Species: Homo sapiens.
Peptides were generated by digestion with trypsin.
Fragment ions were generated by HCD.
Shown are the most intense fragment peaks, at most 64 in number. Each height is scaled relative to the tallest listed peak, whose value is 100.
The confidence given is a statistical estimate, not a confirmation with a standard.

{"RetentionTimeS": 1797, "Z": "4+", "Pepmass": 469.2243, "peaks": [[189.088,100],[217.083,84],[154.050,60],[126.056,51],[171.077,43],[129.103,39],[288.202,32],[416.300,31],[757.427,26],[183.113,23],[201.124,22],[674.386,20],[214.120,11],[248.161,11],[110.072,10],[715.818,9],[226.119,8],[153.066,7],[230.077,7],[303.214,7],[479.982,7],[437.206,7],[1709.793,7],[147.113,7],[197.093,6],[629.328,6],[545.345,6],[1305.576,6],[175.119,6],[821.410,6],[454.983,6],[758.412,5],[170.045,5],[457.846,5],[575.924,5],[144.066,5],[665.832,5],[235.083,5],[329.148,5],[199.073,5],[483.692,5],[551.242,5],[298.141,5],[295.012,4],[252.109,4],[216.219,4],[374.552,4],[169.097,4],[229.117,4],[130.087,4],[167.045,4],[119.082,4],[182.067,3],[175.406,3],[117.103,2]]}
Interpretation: SEVNDKNHEM[+15.9949]EEIRK (0.99)
Elemental formula: C75H124N24O30S
Matched intensity: 45%
Protein match: Structural maintenance of chromosomes protein 1A (SMC1A, Q14683)
Protein positions: 882-896
Observed mass: 1872.868 Da
Order taken from the database: S1-E2, V3-M10
Matched peaks: 147.113 (y1 +K), 303.214 (y2 +R), 416.300 (y3 +I), 545.345 (y4 +E), 674.386 (y5 +E), 217.083 (b2 +SE), 129.103 (y1-H2O), 130.087 (y1-NH3), 757.427 (y6-CH4SO), 199.073 (b2-H2O), 298.141 (b3-H2O), 189.088 (a2), 329.148 (internal VND), 110.072 (immonium H)